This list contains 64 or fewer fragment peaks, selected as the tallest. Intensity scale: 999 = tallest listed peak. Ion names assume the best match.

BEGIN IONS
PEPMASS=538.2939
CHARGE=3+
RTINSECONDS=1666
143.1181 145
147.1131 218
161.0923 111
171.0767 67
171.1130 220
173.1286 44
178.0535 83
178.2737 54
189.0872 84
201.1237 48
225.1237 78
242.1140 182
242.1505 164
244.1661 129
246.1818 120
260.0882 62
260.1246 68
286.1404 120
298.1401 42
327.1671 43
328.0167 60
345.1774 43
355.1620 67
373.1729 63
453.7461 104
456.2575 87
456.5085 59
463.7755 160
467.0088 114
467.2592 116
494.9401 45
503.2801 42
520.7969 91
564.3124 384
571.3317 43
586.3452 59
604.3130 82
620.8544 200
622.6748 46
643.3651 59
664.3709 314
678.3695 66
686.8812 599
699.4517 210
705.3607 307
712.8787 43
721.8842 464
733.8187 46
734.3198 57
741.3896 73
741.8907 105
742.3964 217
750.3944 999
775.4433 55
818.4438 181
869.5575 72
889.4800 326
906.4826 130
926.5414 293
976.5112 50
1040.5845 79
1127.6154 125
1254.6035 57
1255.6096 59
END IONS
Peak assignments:
143.12 → a(2)
147.11 → y(1)
171.11 → b(2)
173.13 → int(SL-CO)
201.12 → int(SL)
246.18 → y(2)
260.09 → int(GDS)
286.14 → b(3)
345.18 → a(4)
355.16 → b(4)-H2O
373.17 → b(4)
463.78 → y(8)++
520.80 → y(9)++
564.31 → y(10)++
620.85 → y(11)++
664.37 → y(12)++
712.88 → y(13)-H2O++
721.88 → y(13)++
741.39 → y(14)-H2O++
741.89 → y(14)-H2O++ iso1
750.39 → y(14)++
926.54 → y(8)
1040.58 → y(9)
1127.62 → y(10)
1254.60 → b(12)
1255.61 → b(12) iso1
Candidates:
1. LGDSLSNPNERAIVK, very high
PTMs: none | Calculated mass: 1611.8580 Da | Share of listed intensity explained: 51% | Source protein: Retroelement silencing factor 1 (RESF1, Q9HCM1) | Residues: 1407-1421 | Organism: Homo sapiens | Order not shown by the fragments: P8-A12
Looks chimeric with: TSALTC[Carbamidomethyl]SLPK, 2+, precursor 539.28. Ions: b(2) 189.09, y(2) 244.17, b(3) 260.12, y(5) 604.31, y(6) 705.36, y(7) 818.44, y(8) 889.48, y(9) 976.51

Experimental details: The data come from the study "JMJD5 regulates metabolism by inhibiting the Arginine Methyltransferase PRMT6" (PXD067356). Organisms in this study: Homo sapiens and Mus musculus. Cleaved with trypsin. Run on Orbitrap Fusion Lumos, fragmented with HCD.